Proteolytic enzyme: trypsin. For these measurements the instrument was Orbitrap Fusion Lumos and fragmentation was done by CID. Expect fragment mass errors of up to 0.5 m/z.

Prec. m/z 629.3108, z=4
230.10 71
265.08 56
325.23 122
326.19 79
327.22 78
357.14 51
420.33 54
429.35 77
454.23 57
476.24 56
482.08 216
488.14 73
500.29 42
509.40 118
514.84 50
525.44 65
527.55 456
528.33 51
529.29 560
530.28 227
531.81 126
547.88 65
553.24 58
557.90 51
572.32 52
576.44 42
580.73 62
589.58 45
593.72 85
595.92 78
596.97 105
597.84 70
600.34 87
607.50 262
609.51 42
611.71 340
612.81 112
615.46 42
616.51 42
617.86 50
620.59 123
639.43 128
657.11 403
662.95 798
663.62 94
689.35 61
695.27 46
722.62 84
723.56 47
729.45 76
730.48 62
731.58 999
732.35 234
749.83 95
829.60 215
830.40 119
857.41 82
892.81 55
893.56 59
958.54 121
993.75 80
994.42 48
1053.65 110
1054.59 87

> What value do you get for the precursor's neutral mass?
Take the m/z, subtract 1.00728, multiply what remains by 4, and you get 2513.214 Da.

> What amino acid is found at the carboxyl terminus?
R = arginine.

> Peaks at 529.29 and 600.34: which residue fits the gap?
The gap comes to 71.05. The residue that fits is alanine (A), residue mass 71.04.

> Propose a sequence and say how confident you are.
- HTSC[Carbamidomethyl]SSAGNDSK[TMT6plex]PVQEAPSVAR (prob. 0.99)

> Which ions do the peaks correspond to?
m/z 509.40: b10++
m/z 527.55: y10++
m/z 529.29: y5+
m/z 530.28: y5+ isotope
m/z 600.34: y6+
m/z 662.95: b17+++
m/z 722.62: b12-H2O++
m/z 729.45: y7+
m/z 731.58: b12++
m/z 749.83: y12++
m/z 829.60: b14++
m/z 857.41: y8+
m/z 892.81: y15++
m/z 893.56: b15++
m/z 993.75: b17++
m/z 1053.65: y10+
m/z 1054.59: y10+ isotope

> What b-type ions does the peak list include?
b10, b12, b14, b15 and b17.

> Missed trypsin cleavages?
Missed cleavages: none.